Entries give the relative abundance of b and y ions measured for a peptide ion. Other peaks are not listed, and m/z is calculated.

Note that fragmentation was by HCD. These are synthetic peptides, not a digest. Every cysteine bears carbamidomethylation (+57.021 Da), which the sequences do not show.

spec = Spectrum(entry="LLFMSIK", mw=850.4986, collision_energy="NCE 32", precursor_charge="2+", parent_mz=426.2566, mz_array=[147.113,227.175,260.197,313.173,347.229,374.244,478.269,592.316,625.338,738.422], intensity_array=[19,20,16,1,36,1,25,1,100,35], assignment=["y1","b2","y2","y5^2+","y3","b3","y4","b5","y5","y6"])

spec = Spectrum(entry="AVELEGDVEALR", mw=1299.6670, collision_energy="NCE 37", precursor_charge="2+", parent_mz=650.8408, mz_array=[171.113,175.119,288.203,300.155,359.240,413.239,488.283,542.282,587.351,702.378,714.330,759.400,888.442,1001.526,1130.569], intensity_array=[100,31,7,53,30,5,20,1,75,13,2,98,79,48,33], assignment=["b2","y1","y2","b3","y3","b4","y4","b5","y5","y6","b7","y7","y8","y9","y10"])

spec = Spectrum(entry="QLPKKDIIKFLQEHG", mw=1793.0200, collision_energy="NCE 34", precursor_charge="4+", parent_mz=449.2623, mz_array=[213.098,242.150,342.141,429.727,470.199,485.949,486.269,518.300,542.811,583.283,600.325,664.372,728.420,730.352,858.447,971.531], intensity_array=[100,16,43,35,42,10,24,65,11,65,37,34,27,84,45,12], assignment=["y2","b2","y3","y7^2+","y4","y12^3+","y8^2+","y13^3+","y9^2+","y5","y10^2+","y11^2+","y12^2+","y6","y7","y8"])

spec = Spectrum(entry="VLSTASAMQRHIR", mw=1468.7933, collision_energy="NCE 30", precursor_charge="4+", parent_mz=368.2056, mz_array=[175.119,213.135,213.160,288.203,291.185,300.192,333.515,355.214,420.735,425.262,456.253,499.769,535.288,585.812,591.806,629.328,761.386], intensity_array=[42,1,15,6,2,2,2,9,24,13,30,80,100,37,2,35,1], assignment=["y1","y3^2+","b2","y2","y4^2+","b3","y8^3+","y5^2+","y6^2+","y3","y7^2+","y8^2+","y9^2+","y10^2+","b11^2+","y11^2+","b8"])

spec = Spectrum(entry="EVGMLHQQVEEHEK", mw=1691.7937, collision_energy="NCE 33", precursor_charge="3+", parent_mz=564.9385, mz_array=[147.113,207.111,229.118,276.155,286.140,385.688,413.214,542.257,582.276,638.818,671.299,704.338,709.330,732.849,770.368,773.851,782.383,898.427,923.440,1026.485,1163.544], intensity_array=[7,2,7,9,3,2,17,16,48,38,33,8,2,100,17,1,5,11,4,21,7], assignment=["y1","y3^2+","b2","y2","b3","y6^2+","y3","y4","y9^2+","y10^2+","y5","y11^2+","b12^2+","y12^2+","y6","b13^2+","y13^2+","y7","b8","y8","y9"])

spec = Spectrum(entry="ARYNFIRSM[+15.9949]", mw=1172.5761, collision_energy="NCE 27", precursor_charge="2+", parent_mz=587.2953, mz_array=[166.053,228.146,253.085,326.664,409.186,461.256,504.772,505.252,522.270,652.320,669.339,765.404,783.382,946.445], intensity_array=[60,50,59,8,23,100,71,42,36,46,31,74,43,91], assignment=["y1","b2","y2","b5^2+","y3","b7^2+","b8^2+","b4","y4","b5","y5","b6","y6","y7"])